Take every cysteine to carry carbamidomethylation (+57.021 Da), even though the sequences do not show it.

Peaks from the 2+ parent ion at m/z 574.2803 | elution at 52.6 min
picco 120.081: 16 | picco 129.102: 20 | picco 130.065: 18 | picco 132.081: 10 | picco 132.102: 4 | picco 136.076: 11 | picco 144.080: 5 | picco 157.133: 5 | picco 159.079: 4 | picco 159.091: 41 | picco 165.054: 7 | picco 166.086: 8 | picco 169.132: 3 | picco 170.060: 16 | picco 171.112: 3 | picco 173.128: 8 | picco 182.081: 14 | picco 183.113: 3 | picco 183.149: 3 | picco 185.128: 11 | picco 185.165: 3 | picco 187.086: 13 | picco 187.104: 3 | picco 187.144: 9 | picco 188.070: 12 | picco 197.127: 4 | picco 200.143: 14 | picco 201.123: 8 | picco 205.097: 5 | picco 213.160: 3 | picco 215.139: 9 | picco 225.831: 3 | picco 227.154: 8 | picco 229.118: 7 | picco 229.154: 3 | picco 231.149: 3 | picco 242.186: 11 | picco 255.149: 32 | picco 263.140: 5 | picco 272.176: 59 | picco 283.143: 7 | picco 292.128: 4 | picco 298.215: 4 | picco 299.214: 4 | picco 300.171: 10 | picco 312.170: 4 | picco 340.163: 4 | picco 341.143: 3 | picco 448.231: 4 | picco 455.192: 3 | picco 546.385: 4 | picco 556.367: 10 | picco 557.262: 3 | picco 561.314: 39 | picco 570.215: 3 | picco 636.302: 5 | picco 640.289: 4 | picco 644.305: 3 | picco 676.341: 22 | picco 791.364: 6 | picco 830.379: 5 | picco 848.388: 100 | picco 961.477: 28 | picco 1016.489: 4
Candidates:
* WLGDDLRSW	0.99
Modifications: none
Elemental formula: C53H74N14O15
Calculated mass: 1146.5458 Da
Precursor error: +0.2 ppm
Matched intensity: 50%
Bond coverage: 8 of 8
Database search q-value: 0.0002
Measured neutral mass: 1146.546 Da
Order not shown by the fragments: none
Assignments:
159.091  imm(W)
171.112  int(LG)
187.086  y1-H2O+
201.123  int(DL-CO)
205.097  y1+
229.118  int(DL)
272.176  a2+
292.128  y2+
300.171  b2+
448.231  y3+
561.314  y4+
676.341  y5+
791.364  y6+
830.379  y7-H2O+
848.388  y7+
961.477  y8+

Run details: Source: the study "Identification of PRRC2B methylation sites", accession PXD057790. The analysed material came from Homo sapiens. Sample details: strain: HEK 293T; extract: chymotrypsin digest. Cleavage enzyme: chymotrypsin. For these measurements the instrument was Q Exactive and fragmentation was done by HCD.